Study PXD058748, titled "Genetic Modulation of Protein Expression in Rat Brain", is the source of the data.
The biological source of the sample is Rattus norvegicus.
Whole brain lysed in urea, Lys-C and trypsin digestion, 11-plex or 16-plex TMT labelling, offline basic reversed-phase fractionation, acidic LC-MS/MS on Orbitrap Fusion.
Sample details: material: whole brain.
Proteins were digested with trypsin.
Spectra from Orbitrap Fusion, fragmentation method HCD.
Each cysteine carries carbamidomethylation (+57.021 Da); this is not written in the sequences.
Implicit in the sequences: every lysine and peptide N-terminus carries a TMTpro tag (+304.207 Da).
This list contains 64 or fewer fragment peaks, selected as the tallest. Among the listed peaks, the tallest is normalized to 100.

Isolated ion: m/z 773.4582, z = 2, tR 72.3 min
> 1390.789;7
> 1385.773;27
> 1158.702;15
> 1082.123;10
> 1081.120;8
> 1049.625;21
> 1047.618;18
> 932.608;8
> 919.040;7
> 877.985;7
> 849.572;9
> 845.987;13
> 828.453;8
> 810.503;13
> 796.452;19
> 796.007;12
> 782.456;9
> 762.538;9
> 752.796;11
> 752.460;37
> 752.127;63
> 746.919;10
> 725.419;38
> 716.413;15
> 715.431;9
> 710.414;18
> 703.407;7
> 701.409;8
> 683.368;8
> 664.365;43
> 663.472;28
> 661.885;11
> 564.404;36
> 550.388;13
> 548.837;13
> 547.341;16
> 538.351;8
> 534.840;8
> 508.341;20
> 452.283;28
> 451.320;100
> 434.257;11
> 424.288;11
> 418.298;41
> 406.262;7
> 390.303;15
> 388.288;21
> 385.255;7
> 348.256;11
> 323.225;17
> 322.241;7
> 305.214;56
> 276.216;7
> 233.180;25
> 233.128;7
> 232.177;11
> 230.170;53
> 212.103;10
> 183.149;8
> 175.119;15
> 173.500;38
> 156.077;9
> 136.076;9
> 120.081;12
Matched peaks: 451.320: y1 +K; 508.341: y2 +G; 452.283: b1 +F; 683.368: b4 +SGS; 796.452: b5 +L; 424.288: a1; 120.081: imm(F); 305.214: intact tag
Suggested sequence: FSGSLLEGK
P(correct): 0.99
Mods: only the fixed ones
Elemental formula: C58[13C]14H118N12[15N]4O20
Monoisotopic mass: 1544.9059 Da
Matched intensity: 22%
Order taken from the database: S2-S4, L6-E7